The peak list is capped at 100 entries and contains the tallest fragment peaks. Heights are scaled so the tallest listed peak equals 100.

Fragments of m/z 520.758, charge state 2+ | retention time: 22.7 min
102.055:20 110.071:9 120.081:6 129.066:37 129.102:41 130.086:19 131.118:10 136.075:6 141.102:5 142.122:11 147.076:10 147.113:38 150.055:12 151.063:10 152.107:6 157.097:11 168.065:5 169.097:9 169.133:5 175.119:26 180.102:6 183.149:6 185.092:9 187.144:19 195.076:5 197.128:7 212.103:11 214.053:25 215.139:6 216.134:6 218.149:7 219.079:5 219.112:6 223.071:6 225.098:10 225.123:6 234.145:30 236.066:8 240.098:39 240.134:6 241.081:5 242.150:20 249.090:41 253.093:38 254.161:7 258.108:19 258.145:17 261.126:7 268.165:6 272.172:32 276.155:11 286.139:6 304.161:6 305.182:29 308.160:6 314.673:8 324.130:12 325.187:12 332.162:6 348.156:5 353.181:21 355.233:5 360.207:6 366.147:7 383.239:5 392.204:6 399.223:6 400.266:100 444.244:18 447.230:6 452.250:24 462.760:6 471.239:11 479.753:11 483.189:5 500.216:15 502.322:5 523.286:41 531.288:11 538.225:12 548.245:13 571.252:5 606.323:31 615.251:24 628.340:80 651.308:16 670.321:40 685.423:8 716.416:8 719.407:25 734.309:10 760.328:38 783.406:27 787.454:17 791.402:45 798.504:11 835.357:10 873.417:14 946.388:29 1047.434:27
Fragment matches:
147.113	y1
234.145	y2
305.182	y3
452.250	y4
523.286	y5
670.321	y6
783.406	y7
392.204	y7 2+
258.108	b2
129.102	y1-H2O
130.086	y1-NH3
216.134	y2-H2O
606.323	y6-CH4SO
719.407	y7-CH4SO
360.207	y7-CH4SO 2+
447.230	y8-H2O 2+
240.098	b2-H2O
241.081	b2-NH3
353.181	b3-H2O
500.216	b4-H2O
571.252	b5-H2O
102.055	a1
332.162	internal IM(ox)A
366.147	internal M(ox)AF
120.081	F immonium
Rank 1: EQIM(ox)AFASK, probability 99%
Formula: C45H73N11O15S
Backbone bonds with an ion: 7 of 8
Organism: Homo sapiens
Observed mass: 1039.501 Da

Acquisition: Source organism: Homo sapiens. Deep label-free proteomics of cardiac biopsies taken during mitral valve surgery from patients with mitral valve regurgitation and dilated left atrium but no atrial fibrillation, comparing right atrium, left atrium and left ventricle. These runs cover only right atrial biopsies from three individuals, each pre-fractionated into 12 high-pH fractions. Experimental condition: material: right atrium biopsy; clinical group: mitral valve regurgitation; fraction: 9. The sample was digested using trypsin. Instrument: Q Exactive, HCD.